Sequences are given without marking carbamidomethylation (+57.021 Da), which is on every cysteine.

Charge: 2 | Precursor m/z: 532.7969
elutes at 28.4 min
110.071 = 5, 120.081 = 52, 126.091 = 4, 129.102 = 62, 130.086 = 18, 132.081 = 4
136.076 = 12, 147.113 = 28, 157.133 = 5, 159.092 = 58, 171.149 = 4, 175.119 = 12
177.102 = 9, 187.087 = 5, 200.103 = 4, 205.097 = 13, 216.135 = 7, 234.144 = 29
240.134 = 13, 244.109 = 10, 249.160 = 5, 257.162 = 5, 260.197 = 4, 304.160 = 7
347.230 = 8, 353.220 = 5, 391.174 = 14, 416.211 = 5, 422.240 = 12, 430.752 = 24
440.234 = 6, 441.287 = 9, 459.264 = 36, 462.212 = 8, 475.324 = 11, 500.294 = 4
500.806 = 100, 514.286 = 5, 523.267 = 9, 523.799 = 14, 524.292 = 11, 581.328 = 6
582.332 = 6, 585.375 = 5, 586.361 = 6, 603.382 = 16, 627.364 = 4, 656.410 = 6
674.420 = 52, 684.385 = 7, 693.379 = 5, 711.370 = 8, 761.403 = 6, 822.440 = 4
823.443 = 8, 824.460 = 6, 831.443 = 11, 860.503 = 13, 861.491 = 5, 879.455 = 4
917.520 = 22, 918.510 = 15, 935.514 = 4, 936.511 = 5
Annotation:
- y1, 147.113
- y2, 234.144
- y3, 347.230
- y4, 475.324
- y5, 603.382
- y6, 674.420
- y7, 860.503
- y7(2+), 430.752
- y8, 917.520
- y8(2+), 459.264
- b2, 205.097
- b3, 391.174
- b4, 462.212
- b7, 831.443
- y1-H2O, 129.102
- y1-NH3, 130.086
- y2-H2O, 216.135
- y5-H2O, 585.375
- y5-NH3, 586.361
- y6-H2O, 656.410
- y7-NH3(2+), 422.240
- b2-H2O, 187.087
- a2, 177.102
- p-H2O(2+), 523.799
- AQ internal, 200.103
- GW internal, 244.109
- QK internal, 257.162
- F immonium, 120.081
- W immonium, 159.092
First choice: FGWAQKISK - confident
Modified residues: none
Chemical formula: C51H77N13O12
Share of listed intensity explained: 63%

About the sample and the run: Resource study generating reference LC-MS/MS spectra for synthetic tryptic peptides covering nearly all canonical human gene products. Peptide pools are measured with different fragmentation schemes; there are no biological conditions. Sample conditions: run type: standard. Fragmented using HCD. The peptides are synthetic standards.